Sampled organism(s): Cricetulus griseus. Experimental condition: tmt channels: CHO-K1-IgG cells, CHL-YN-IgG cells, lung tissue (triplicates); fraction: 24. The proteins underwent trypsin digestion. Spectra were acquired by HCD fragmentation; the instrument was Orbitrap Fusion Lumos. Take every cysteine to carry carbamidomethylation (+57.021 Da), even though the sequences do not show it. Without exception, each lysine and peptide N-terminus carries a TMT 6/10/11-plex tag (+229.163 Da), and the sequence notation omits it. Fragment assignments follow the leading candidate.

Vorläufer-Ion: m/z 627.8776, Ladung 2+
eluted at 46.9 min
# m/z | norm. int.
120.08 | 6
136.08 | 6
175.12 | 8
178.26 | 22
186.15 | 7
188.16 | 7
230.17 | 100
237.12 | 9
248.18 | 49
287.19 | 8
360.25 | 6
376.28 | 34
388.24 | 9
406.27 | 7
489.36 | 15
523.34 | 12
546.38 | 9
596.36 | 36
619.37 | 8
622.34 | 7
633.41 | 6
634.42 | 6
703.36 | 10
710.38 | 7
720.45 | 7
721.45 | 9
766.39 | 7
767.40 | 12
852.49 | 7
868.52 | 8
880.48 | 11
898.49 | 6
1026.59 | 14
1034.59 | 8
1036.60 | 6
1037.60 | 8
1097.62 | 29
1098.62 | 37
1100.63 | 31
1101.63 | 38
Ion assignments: 120.08 imm(F); 230.17 cleaved tag; 287.19 b1; 360.25 a2; 376.28 y1; 388.24 b2; 489.36 y2; 546.38 y3; 622.34 b4; 633.41 y4; 720.45 y5; 766.39 b6
Top hit: GTFSSGLK [confident]
PTMs: only the fixed ones | Chemical formula: C51[13C]8H97N11[15N]2O16 | Precursor error: +1.7 ppm | Matched intensity: 34% | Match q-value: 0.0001 | Measured neutral mass: 1253.741 Da